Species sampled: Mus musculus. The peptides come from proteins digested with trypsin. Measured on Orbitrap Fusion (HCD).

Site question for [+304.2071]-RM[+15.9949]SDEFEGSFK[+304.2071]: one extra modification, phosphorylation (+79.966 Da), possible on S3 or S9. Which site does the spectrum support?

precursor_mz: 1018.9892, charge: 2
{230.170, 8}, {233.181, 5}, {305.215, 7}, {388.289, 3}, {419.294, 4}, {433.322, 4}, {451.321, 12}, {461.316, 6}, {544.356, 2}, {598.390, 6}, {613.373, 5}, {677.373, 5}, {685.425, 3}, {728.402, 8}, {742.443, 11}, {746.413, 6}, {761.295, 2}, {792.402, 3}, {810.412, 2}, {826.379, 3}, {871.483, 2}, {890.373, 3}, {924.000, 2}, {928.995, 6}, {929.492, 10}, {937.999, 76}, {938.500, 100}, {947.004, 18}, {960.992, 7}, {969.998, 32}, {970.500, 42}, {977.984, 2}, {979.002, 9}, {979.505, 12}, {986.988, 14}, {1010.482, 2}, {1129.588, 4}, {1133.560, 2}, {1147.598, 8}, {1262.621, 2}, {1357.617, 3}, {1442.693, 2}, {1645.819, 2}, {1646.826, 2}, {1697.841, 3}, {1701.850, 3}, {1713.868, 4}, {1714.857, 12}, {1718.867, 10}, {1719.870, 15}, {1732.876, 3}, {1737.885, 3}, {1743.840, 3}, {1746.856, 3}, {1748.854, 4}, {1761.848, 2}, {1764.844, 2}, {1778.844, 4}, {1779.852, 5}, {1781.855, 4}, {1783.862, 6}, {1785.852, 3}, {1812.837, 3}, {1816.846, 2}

Assigned site S3: [+304.2071]-RM[+15.9949]S[+79.9663]DEFEGSFK[+304.2071]. Compatible with y3 at 685.425, y4 at 742.443 and y7 at 1147.598: S3. Not compatible: S9.

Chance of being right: 0.99
Interpreted peaks:
  451.321 y1
  598.390 y2
  685.425 y3
  742.443 y4
  871.483 y5
  1147.598 y7
  1262.621 y8
  461.316 b1
  890.373 b4
  1129.588 y7-H2O
  544.356 b2-CH4SO
  677.373 b3-H3PO4
  792.402 b4-H3PO4
  826.379 b4-CH4SO
  433.322 a1
  969.998 p-H3PO4 2+
  986.988 p-CH4SO 2+
  1010.482 p-NH3 2+
  305.215 whole tag
  970.500 p-H3PO4 2+ M+1